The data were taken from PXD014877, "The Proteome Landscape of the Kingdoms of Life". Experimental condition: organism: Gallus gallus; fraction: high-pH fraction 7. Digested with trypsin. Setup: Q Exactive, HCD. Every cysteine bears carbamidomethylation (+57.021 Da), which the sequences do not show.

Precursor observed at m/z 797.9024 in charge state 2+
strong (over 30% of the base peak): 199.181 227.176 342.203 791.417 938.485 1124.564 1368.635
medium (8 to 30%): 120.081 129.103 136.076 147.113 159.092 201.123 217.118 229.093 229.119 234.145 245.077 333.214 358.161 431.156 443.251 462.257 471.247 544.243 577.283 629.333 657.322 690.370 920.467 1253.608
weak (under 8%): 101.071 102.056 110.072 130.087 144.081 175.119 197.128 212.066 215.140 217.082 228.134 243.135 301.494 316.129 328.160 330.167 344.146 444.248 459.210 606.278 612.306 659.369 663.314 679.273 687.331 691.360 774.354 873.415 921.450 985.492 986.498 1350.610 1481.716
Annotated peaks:
mz,ion
147.113,y1 +K
234.145,y2 +S
333.214,y3 +V
462.257,y4 +E
577.283,y5 +D
690.370,y6 +L
791.417,y7 +T
938.485,y8 +F
1124.564,y9 +W
1253.608,y10 +E
1368.635,y11 +D
1481.716,y12 +L
227.176,b2 +LL
342.203,b3 +D
471.247,b4 +E
657.322,b5 +W
129.103,y1-H2O
130.087,y1-NH3
217.118,y2-NH3
444.248,y4-H2O
920.467,y8-H2O
921.450,y8-NH3
199.181,a2
443.251,a4
629.333,a5
197.128,int TL-H2O
201.123,int LD-CO
215.140,int TL
217.082,int DE-CO
229.119,int LD
245.077,int DE
316.129,int EW
330.167,int TLD
344.146,int DEV
358.161,int LDE
431.156,int DEW
459.210,int TLDE
544.243,int LDEW
102.056,imm E
120.081,imm F
159.092,imm W
What it could be:
1. LLDEWFTLDEVSK (99%)
Formula: C74H111N15O24
Calculated monoisotopic mass: 1593.7926 Da
Backbone bonds with an ion: 12 of 12
From protein: Extended synaptotagmin 2 (ESYT2, A0A8V1A5Y4)
Organism: Gallus gallus
Neutral mass: 1593.790 Da